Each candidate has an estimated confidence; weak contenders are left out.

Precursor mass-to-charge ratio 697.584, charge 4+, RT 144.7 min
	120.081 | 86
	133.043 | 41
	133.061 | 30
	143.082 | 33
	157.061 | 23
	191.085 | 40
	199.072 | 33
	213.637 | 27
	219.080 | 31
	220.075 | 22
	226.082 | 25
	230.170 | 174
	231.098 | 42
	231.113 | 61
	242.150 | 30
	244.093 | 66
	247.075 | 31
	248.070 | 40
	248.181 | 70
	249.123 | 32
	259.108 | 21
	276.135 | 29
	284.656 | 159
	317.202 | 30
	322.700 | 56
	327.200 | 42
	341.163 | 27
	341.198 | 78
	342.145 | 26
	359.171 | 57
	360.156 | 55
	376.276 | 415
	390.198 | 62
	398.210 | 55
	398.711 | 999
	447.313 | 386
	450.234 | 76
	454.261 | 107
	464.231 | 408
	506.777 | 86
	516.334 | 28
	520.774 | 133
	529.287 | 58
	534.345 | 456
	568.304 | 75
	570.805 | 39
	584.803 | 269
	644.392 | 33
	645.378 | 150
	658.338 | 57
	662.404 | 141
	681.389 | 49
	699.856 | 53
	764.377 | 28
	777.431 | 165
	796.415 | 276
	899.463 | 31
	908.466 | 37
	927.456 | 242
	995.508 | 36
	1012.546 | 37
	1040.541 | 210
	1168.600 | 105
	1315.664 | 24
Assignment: [+229.1629]-SHNLDMIQFTESC[+57.0215]SMDQSAK[+229.1629], 99%
Mods: a TMT 6/10/11-plex tag on the N-terminus, carbamidomethylation on C13 and a TMT 6/10/11-plex tag on K20
Elemental formula: C110[13C]8H189N29[15N]2O40S3
Calculated monoisotopic mass: 2786.3079 Da
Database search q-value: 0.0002
From protein: Cathepsin E (CTSE, P14091)
Position in protein: 48-67
Protein's organism: Homo sapiens
Measured neutral mass: 2786.307 Da
What each peak is: 376.276 [y1 +K[+229.1629]], 447.313 [y2 +A], 534.345 [y3 +S], 662.404 [y4 +Q], 777.431 [y5 +D], 908.466 [y6 +M], 995.508 [y7 +S], 317.202 [b1 +[+229.1629]-S], 454.261 [b2 +H], 568.304 [b3 +N], 284.656 [b3(2+)], 681.389 [b4 +L], 341.198 [b4(2+)], 796.415 [b5 +D], 398.711 [b5(2+)], 927.456 [b6 +M], 464.231 [b6(2+)], 1040.541 [b7 +I], 520.774 [b7(2+)], 1168.600 [b8 +Q], 584.803 [b8(2+)], 1315.664 [b9 +F], 658.338 [b9(2+)], 516.334 [y3-H2O], 644.392 [y4-H2O], 645.378 [y4-NH3], 322.700 [y4-H2O(2+)], 390.198 [b5-NH3(2+)], 699.856 [b10-H2O(2+)], 764.377 [b11-H2O(2+)], 899.463 [a6], 1012.546 [a7], 191.085 [int. SM-CO], 219.080 [int. SM], 220.075 [int. SC[+57.0215]-CO], 231.098 [int. TE], 231.113 [int. FT-H2O], 242.150 [int. IQ], 244.093 [int. DQ], 247.075 [int. DM], 248.070 [int. SC[+57.0215]], 249.123 [int. FT], 276.135 [int. QF], 120.081 [immonium F], 133.043 [immonium C(cam)], 230.170 [intact tag]

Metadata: The sample is from Homo sapiens. Protein digestion was performed with trypsin. Data were collected with HCD fragmentation on Q Exactive.